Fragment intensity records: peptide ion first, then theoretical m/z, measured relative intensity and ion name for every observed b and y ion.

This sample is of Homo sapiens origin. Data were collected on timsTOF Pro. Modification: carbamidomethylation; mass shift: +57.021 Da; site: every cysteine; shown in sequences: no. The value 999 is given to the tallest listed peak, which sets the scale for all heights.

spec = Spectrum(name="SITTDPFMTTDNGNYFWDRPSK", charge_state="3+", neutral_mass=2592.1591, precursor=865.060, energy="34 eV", data=[(518.246,468,"b5"),(635.304,758,"y10^2+"),(788.405,369,"y6"),(850.887,822,"y14^2+"),(916.407,482,"y15^2+"),(989.941,588,"y16^2+"),(1038.468,999,"y17^2+"),(1146.505,999,"y19^2+"),(1197.029,694,"y20^2+"),(1383.644,163,"y11")])

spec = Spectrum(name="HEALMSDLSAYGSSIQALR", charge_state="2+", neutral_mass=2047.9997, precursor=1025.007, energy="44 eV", data=[(288.203,608,"y2"),(451.230,763,"b4"),(582.270,563,"b5"),(669.302,863,"b6"),(784.329,608,"b7"),(831.468,999,"y8"),(984.445,926,"b9"),(994.532,363,"y9"),(1152.601,209,"y11")])

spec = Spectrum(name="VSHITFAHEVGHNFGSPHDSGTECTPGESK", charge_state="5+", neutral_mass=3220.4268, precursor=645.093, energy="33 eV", data=[(324.167,659,"b3"),(363.187,772,"y3"),(420.209,376,"y4"),(517.262,779,"y5"),(538.298,687,"b5"),(589.801,879,"b11^2+"),(618.309,999,"y6"),(715.352,539,"b13^2+"),(756.404,786,"b7"),(778.340,545,"y7"),(794.831,694,"y15^2+"),(823.342,397,"y16^2+"),(860.913,836,"b16^2+"),(907.383,369,"y8"),(1022.505,326,"b9"),(1065.452,142,"y10"),(1107.509,248,"b21^2+"),(1267.511,581,"y12")])

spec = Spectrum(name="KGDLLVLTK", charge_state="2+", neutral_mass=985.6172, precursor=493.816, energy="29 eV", data=[(248.160,491,"y2"),(301.151,537,"b3"),(361.245,411,"y3"),(414.235,485,"b4"),(460.313,537,"y4"),(527.319,462,"b5"),(573.397,594,"y5"),(626.387,794,"b6"),(686.481,514,"y6"),(739.471,388,"b7"),(840.519,320,"b8"),(858.529,999,"y8")])

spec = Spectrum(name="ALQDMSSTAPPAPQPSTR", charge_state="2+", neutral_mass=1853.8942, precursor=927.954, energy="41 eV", data=[(428.214,835,"b4"),(460.251,464,"y4"),(559.254,749,"b5"),(588.310,999,"y5"),(646.286,678,"b6"),(685.363,771,"y6"),(733.319,685,"b7"),(853.453,720,"y8"),(905.403,507,"b9"),(950.505,842,"y9"),(1021.543,599,"y10"),(1122.590,307,"y11"),(1209.622,228,"y12"),(1296.654,435,"y13"),(1427.695,350,"y14")])

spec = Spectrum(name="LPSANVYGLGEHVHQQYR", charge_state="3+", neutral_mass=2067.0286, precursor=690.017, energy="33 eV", data=[(366.183,926,"y5^2+"),(582.325,463,"b6"),(594.299,658,"y4"),(662.331,503,"y11^2+"),(731.358,430,"y5"),(743.863,894,"y12^2+"),(793.397,983,"y13^2+"),(801.905,869,"b15^2+"),(802.409,309,"b8"),(830.427,641,"y6"),(850.419,894,"y14^2+"),(885.937,999,"y15^2+"),(929.453,942,"y16^2+"),(967.486,154,"y7"),(1153.550,374,"y9"),(1323.655,617,"y11")])

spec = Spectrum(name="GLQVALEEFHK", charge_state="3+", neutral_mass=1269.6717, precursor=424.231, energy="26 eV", data=[(284.172,404,"y2"),(299.171,496,"b3"),(401.708,708,"y6^2+"),(431.240,999,"y3"),(437.227,648,"y7^2+"),(560.283,463,"y4"),(607.332,284,"y10^2+"),(689.325,999,"y5"),(802.409,437,"y6"),(873.446,331,"y7"),(972.515,304,"y8")])

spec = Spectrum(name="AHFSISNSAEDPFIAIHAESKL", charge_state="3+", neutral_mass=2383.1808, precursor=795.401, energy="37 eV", data=[(209.103,387,"b2"),(260.197,304,"y2"),(347.229,277,"y3"),(356.172,585,"b3"),(422.701,493,"b8^2+"),(434.748,315,"y8^2+"),(443.204,263,"b4"),(458.220,486,"b9^2+"),(476.271,349,"y4"),(491.290,294,"y9^2+"),(547.309,246,"y5"),(556.288,342,"b5"),(580.254,329,"b11^2+"),(613.351,999,"y11^2+"),(628.781,551,"b12^2+"),(643.320,301,"b6"),(684.367,400,"y6"),(702.315,325,"b13^2+"),(757.363,154,"b7"),(758.857,311,"b14^2+"),(794.376,318,"b15^2+"),(797.452,240,"y7"),(844.395,240,"b8"),(868.489,472,"y8"),(914.957,205,"y17^2+"),(915.432,79,"b9"),(981.573,291,"y9"),(1015.015,315,"y19^2+"),(1019.487,407,"b19^2+"),(1044.474,192,"b10"),(1088.550,393,"y20^2+"),(1159.501,205,"b11"),(1225.694,161,"y11"),(1403.623,150,"b13"),(1587.744,318,"b15")])

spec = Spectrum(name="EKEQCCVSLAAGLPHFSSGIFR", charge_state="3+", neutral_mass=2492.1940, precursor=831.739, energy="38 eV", data=[(515.246,465,"b4"),(524.272,999,"y9^2+"),(609.325,447,"y11^2+"),(666.357,428,"y6"),(772.366,608,"b14^2+"),(813.425,391,"y7"),(835.307,335,"b6"),(840.895,484,"b15^2+"),(934.376,521,"b7"),(950.484,372,"y8"),(1021.408,614,"b8"),(1047.537,379,"y9"),(1205.529,292,"b10"),(1276.566,230,"b11"),(1472.801,316,"y14")])